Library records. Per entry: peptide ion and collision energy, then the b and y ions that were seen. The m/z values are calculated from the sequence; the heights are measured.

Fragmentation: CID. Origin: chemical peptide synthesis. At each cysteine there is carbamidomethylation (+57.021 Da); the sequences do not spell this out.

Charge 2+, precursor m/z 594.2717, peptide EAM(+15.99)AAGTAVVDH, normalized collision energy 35
271.104; 5 "y2"
348.122; 3 "b3"
370.172; 20 "y3"
419.159; 2 "b4"
469.241; 15 "y4"
490.197; 17 "b5"
494.232; 19 "y10 2+"
529.750; 8 "y11 2+"
540.278; 18 "y5"
547.218; 3 "b6"
641.325; 11 "y6"
648.266; 2 "b7"
698.347; 100 "y7"
719.303; 2 "b8"
769.384; 24 "y8"
818.371; 3 "b9"
840.421; 18 "y9"
917.440; 1 "b10"
987.456; 1 "y10"

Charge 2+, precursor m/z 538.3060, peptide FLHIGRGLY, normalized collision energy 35
182.081; 11 "y1"
261.160; 4 "b2"
283.158; 2 "y5 2+"
295.165; 4 "y2"
339.700; 11 "y6 2+"
391.227; 6 "b7 2+"
398.219; 25 "b3"
408.230; 100 "y7 2+"
447.769; 38 "b8 2+"
464.772; 7 "y8 2+"
508.288; 7 "y4"
511.303; 12 "b4"
565.309; 33 "y5"
568.324; 2 "b5"
678.393; 29 "y6"
724.425; 2 "b6"
781.447; 4 "b7"
815.452; 15 "y7"
894.531; 13 "b8"

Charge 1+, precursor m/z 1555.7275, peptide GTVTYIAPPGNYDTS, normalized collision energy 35
753.305; 4 "y7"
850.358; 100 "y8"
921.395; 23 "y9"
1034.479; 1 "y10"
1071.547; 3 "b11"
1197.542; 2 "y11"
1234.610; 5 "b12"
1298.590; 2 "y12"
1349.637; 2 "b13"
1450.685; 6 "b14"

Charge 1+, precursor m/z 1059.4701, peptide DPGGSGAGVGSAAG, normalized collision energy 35
461.235; 1 "y6"
518.257; 6 "y7"
542.221; 7 "b7"
589.294; 3 "y8"
599.242; 6 "b8"
646.315; 6 "y9"
698.310; 47 "b9"
733.348; 3 "y10"
755.332; 14 "b10"
790.369; 5 "y11"
842.364; 21 "b11"
847.390; 24 "y12"
913.401; 55 "b12"
944.443; 8 "y13"
984.438; 100 "b13"

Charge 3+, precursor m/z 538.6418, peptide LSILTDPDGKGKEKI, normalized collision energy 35
201.123; 12 "b2"
314.207; 9 "b3"
380.240; 15 "y7 2+"
389.239; 6 "y3"
427.292; 8 "b4"
437.753; 2 "y8 2+"
486.280; 100 "y9 2+"
517.334; 7 "y4"
520.785; 4 "b10 2+"
528.339; 6 "b5"
543.793; 4 "y10 2+"
574.356; 2 "y5"
594.317; 65 "y11 2+"
613.343; 1 "b12 2+"
643.366; 13 "b6"
650.859; 93 "y12 2+"
677.864; 4 "b13 2+"
702.451; 4 "y6"
707.401; 87 "y13 2+"
740.419; 1 "b7"
741.912; 20 "b14 2+"
750.917; 69 "y14 2+"
759.472; 7 "y7"
971.552; 5 "y9"

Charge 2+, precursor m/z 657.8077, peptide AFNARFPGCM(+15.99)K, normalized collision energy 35
219.113; 2 "b2"
294.148; 11 "y2"
333.156; 6 "b3"
354.185; 3 "b6 2+"
404.193; 7 "b4"
431.222; 2 "b8 2+"
454.179; 6 "y3"
456.215; 4 "y7 2+"
491.733; 4 "y8 2+"
511.200; 19 "y4"
548.755; 34 "y9 2+"
560.294; 51 "b5"
584.755; 19 "b10 2+"
608.253; 84 "y5"
622.289; 21 "y10 2+"
707.362; 100 "b6"
755.321; 31 "y6"
804.415; 10 "b7"
861.437; 15 "b8"
911.423; 20 "y7"
982.460; 11 "y8"
1021.467; 36 "b9"
1096.503; 16 "y9"
1168.503; 23 "b10"

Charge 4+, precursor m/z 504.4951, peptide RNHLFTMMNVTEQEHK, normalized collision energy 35
147.113; 2 "y1"
204.609; 4 "b3 2+"
257.793; 2 "y6 3+"
261.151; 26 "b4 2+"
271.151; 6 "b2"
284.172; 6 "y2"
300.822; 2 "b7 3+"
334.685; 18 "b5 2+"
335.661; 3 "y5 2+"
344.502; 3 "b8 3+"
372.510; 3 "y9 3+"
382.516; 4 "b9 3+"
385.209; 13 "b6 2+"
386.185; 29 "y6 2+"
408.210; 54 "b3"
413.214; 3 "y3"
415.539; 5 "b10 3+"
416.190; 6 "y10 3+"
435.719; 5 "y7 2+"
449.222; 21 "b11 3+"
450.729; 26 "b7 2+"
492.236; 44 "b12 3+"
492.741; 42 "y8 2+"
498.895; 8 "y12 3+"
516.249; 19 "b8 2+"
521.294; 23 "b4"
536.590; 6 "y13 3+"
541.273; 11 "y4"
558.261; 15 "y9 2+"
573.271; 100 "b9 2+"
577.936; 3 "b14 3+"
582.276; 2 "y14 3+"
620.291; 2 "y15 3+"
622.805; 34 "b10 2+"
623.781; 40 "y10 2+"
668.363; 6 "b5"
670.315; 33 "y5"
673.329; 7 "b11 2+"
674.305; 83 "y11 2+"
737.850; 3 "b12 2+"
747.839; 83 "y12 2+"
769.410; 3 "b6"
771.363; 47 "y6"
804.381; 6 "y13 2+"
866.401; 2 "b14 2+"
870.432; 4 "y7"
900.451; 2 "b7"
984.474; 2 "y8"
1031.491; 2 "b8"
1115.515; 1 "y9"

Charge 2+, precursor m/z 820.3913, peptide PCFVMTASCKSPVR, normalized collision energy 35
258.091; 19 "b2"
371.240; 24 "y3"
405.159; 24 "b3"
458.272; 33 "y4"
504.228; 29 "b4"
568.781; 5 "y10 2+"
586.367; 14 "y5"
635.268; 19 "b5"
691.850; 24 "y12 2+"
733.335; 14 "b13 2+"
736.316; 10 "b6"
746.398; 38 "y6"
771.865; 48 "y13 2+"
807.353; 5 "b7"
833.430; 48 "y7"
894.385; 5 "b8"
904.467; 52 "y8"
1005.515; 81 "y9"
1054.416; 5 "b9"
1136.555; 100 "y10"
1182.510; 24 "b10"
1235.624; 33 "y11"
1269.542; 14 "b11"
1382.692; 29 "y12"
1465.664; 14 "b13"